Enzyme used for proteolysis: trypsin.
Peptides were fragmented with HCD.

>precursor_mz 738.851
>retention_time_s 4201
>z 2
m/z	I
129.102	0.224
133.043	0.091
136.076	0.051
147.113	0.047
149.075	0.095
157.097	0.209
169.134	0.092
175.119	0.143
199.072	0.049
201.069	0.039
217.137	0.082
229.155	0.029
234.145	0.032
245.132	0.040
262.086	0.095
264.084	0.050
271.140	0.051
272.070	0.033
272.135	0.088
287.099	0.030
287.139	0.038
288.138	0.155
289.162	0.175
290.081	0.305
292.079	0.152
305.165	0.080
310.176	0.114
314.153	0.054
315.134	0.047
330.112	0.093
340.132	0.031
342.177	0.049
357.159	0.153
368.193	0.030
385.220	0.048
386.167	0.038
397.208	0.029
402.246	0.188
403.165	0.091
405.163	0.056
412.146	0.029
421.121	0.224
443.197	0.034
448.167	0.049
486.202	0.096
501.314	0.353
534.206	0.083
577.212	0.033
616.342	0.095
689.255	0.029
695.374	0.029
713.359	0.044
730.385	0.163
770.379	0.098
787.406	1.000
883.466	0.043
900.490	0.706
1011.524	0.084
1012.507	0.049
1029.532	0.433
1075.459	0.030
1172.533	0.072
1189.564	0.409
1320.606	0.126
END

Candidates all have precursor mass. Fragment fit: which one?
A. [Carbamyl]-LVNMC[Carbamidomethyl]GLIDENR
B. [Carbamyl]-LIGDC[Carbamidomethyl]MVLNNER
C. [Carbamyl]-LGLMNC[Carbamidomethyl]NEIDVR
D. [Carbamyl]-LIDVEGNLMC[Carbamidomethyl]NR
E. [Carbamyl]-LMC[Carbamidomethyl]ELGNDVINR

The answer is E. The number of matched b and y ions is 4 for A, 3 for B, 3 for C, 4 for D and 16 for E.

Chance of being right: 99%
Identified fragments: a1 at 129.10 | imm(C(cam)) at 133.04 | b1 at 157.10 | y1 at 175.12 | int(C[Carbamidomethyl]E-CO) at 262.09 | int(MC[Carbamidomethyl]-CO) at 264.08 | int(C[Carbamidomethyl]E-H2O) at 272.07 | y2-NH3 at 272.14 | int(GND) at 287.10 | b2 at 288.14 | y2 at 289.16 | int(C[Carbamidomethyl]E) at 290.08 | int(MC[Carbamidomethyl]) at 292.08 | y3-NH3 at 385.22 | int(GNDV) at 386.17 | y3 at 402.25 | int(C[Carbamidomethyl]EL) at 403.17 | int(MC[Carbamidomethyl]E) at 421.12 | b3 at 448.17 | y4 at 501.31 | int(MC[Carbamidomethyl]EL) at 534.21 | b4 at 577.21 | y5 at 616.34 | y6-NH3 at 713.36 | y6 at 730.39 | y7-NH3 at 770.38 | y7 at 787.41 | y8-NH3 at 883.47 | y8 at 900.49 | y9-H2O at 1011.52 | y9-NH3 at 1012.51 | y9 at 1029.53 | b9 at 1075.46 | y10-NH3 at 1172.53 | y10 at 1189.56 | y11 at 1320.61